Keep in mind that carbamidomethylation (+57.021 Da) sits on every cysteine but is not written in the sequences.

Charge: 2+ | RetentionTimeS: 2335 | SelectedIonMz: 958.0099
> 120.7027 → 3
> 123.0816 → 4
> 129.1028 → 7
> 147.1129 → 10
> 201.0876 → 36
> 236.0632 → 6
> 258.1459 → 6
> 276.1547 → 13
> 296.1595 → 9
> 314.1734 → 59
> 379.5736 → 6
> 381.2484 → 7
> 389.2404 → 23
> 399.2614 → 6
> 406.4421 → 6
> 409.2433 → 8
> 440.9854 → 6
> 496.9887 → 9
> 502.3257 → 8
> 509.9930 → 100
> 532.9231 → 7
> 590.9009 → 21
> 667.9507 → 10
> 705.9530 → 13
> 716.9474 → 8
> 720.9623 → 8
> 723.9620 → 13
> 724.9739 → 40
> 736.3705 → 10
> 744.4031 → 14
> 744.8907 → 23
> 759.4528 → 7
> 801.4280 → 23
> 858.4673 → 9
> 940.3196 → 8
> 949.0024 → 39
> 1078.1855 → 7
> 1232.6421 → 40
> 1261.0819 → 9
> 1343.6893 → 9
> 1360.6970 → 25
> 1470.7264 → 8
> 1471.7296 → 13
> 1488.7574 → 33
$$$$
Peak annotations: 147.11: y1 | 276.15: y2 | 389.24: y3 | 502.33: y4 | 1232.64: y10 | 1360.70: y11 | 1488.76: y12 | 744.89: y12^2 | 801.43: y13^2 | 201.09: b2 | 314.17: b3 | 129.10: y1-18 | 258.15: y2-18 | 1471.73: y12-17 | 736.37: y12-17^2 | 296.16: b3-18 | 409.24: b4-18 | 949.00: parent-18^2
Interpretation: EALIQQSQ(+0.98)EQKEILEK
P(correct): 0.55
Also possible: EALIQQSQEQ(+0.98)KEILEK (confidence 0.45)
The site of the modification is ambiguous.
Protein match: Coiled-coil domain-containing protein 91 (CCDC91, Q7Z6B0); Protein positions: 275-290; Protein's organism: Homo sapiens; Neutral mass: 1914.005 Da

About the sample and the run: The sample originates from Homo sapiens. enzyme=trypsin. Ions fragmented via HCD.